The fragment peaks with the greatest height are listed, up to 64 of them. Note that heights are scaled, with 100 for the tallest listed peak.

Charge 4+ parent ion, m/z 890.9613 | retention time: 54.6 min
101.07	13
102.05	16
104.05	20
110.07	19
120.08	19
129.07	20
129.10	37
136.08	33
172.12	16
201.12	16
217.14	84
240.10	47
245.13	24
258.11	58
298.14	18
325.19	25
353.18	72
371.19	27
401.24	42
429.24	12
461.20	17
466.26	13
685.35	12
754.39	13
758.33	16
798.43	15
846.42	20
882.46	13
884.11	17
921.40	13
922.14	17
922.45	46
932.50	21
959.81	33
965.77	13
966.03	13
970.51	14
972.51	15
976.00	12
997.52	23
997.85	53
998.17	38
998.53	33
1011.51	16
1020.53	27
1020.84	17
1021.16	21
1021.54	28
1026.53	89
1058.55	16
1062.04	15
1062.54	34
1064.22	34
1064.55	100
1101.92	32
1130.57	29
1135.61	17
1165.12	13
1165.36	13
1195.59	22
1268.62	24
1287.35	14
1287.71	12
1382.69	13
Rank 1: EQLLSLLDIFEHTASDLEETQKSIEKEKMR [90%]
Modifications: none; Formula: C154H254N40O54S; Error: +2.3 ppm; Protein match: Uncharacterized protein (Amuc_1485, B2UL34); Species: Akkermansia muciniphila; Measured neutral mass: 3559.816 Da
Annotation: 976.00 is y16++; 1011.51 is y17++; 1062.04 is y18++; 1130.57 is y19++; 1268.62 is y21++; 1382.69 is y23++; 959.81 is y24+++; 997.52 is y25+++; 1026.53 is y26+++; 1064.22 is y27+++; 1101.92 is y28+++; 258.11 is b2+; 371.19 is b3+; 240.10 is b2-H2O+; 353.18 is b3-H2O+; 466.26 is b4-H2O+; 102.05 is a1+; 429.24 is internal SLLD; 101.07 is imm(Q); 104.05 is imm(M); 110.07 is imm(H); 120.08 is imm(F); 997.85 is y25+++ isotope; 1062.54 is y18++ isotope; 1064.55 is y27+++ isotope

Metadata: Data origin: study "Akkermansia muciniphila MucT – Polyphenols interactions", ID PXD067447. The sample originates from Akkermansia muciniphila ATCC BAA-835. Sample details: strain: MucT (ATCC BAA-835); material: cells; medium: basal medium; treatment: vehicle control; time: 12 h. Digestion protease: trypsin. Acquisition: HCD on Orbitrap Exploris 480.